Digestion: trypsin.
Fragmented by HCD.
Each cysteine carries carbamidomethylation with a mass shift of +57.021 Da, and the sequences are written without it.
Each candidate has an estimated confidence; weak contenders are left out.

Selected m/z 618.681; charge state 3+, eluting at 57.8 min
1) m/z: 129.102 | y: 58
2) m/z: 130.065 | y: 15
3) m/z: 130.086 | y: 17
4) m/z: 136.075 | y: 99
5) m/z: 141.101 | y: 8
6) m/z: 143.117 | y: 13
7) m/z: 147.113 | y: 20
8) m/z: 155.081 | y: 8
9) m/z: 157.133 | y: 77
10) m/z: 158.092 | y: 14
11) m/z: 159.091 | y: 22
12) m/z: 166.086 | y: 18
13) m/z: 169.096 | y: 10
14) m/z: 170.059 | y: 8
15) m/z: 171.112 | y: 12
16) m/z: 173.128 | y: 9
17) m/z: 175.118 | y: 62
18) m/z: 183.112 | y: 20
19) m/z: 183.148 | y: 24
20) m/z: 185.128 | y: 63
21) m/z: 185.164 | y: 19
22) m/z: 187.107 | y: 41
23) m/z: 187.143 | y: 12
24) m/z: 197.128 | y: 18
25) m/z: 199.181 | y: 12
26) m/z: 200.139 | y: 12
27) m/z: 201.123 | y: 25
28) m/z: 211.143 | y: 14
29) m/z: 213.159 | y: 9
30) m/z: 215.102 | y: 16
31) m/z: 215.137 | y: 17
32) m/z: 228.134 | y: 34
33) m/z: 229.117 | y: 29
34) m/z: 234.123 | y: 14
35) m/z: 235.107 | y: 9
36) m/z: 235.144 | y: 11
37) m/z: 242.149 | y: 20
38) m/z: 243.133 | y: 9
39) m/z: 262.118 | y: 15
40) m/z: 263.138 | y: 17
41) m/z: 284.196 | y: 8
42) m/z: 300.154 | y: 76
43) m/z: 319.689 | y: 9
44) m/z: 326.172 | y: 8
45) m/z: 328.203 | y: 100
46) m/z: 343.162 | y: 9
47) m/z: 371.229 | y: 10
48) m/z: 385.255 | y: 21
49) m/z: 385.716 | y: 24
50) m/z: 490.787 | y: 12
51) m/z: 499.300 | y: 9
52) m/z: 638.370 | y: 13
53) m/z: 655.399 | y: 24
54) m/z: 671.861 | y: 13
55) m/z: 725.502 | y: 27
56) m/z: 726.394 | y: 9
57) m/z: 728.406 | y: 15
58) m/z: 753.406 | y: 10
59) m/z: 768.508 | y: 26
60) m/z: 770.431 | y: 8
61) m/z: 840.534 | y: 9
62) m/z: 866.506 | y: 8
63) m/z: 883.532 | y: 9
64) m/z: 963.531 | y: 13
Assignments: a2 at 157.133 | y1-NH3 at 158.092 | y1 at 175.118 | int PL-CO at 183.148 | b2 at 185.128 | int VL-CO at 185.164 | int DV-CO at 187.107 | int LN-CO at 200.139 | int LD-CO at 201.123 | int PL at 211.143 | int VL at 213.159 | int DV at 215.102 | int LN at 228.134 | int LD at 229.117 | int NF-CO at 234.123 | int NF at 262.118 | b3 at 300.154 | y5-NH3++ at 319.689 | int PLN(deam) at 326.172 | y5++ at 328.203 | int LN(deam)N at 343.162 | y3 at 385.255 | y6++ at 385.716 | y8++ at 490.787 | y5-NH3 at 638.370 | y5 at 655.399 | y11++ at 671.861 | y12++ at 728.406 | y6-NH3 at 753.406 | y6 at 770.431 | y8-NH3 at 963.531
Rank 1: ALDVLNFTPLN(deam)NRPIR
Probability correct: 99%
Modifications: deamidation on N11; Molecular formula: C83H136N24O24; Observed mass: 1853.021 Da; Residues whose order the peaks leave open: A1-L2, N6-T8, P9-L10, N12-R13, P14-I15